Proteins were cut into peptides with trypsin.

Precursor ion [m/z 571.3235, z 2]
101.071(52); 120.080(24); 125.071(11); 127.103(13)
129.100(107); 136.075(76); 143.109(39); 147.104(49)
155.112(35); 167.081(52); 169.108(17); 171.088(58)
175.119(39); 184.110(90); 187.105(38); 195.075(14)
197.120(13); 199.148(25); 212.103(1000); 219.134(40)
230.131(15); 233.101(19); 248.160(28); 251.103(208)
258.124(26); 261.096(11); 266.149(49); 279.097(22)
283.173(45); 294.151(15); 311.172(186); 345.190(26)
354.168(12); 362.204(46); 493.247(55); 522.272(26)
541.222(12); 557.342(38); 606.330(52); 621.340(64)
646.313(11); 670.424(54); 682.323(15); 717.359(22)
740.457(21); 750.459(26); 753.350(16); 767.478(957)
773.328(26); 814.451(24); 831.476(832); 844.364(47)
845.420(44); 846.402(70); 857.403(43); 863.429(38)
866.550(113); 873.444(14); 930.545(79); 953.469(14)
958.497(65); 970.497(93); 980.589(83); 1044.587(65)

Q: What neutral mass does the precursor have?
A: Using (m/z − 1.00728) × 2, the mass is 1140.632 Da.

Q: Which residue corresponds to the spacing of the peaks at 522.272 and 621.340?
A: For a gap of 99.068, the match is valine (V), with residue mass 99.068.

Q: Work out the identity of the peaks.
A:
175.119,y1 +R
522.272,y4 +M[+15.9949]VT
621.340,y5 +V
831.476,y7 +PI
930.545,y8 +V
1044.587,y9 +N
212.103,b2 +PN
311.172,b3 +V
557.342,y5-64
670.424,y6-64
767.478,y7-64
814.451,y7-17
866.550,y8-64
980.589,y9-64
195.075,b2-17
184.110,a2

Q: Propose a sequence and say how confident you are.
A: PNVPIVM[+15.9949]VTR
Estimated confidence: firm
Alternatives: none

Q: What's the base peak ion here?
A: The peak at m/z 212.103 is the ion b2, which here means the first 2 residues (PN), charge 1+.

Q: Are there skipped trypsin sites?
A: No missed sites.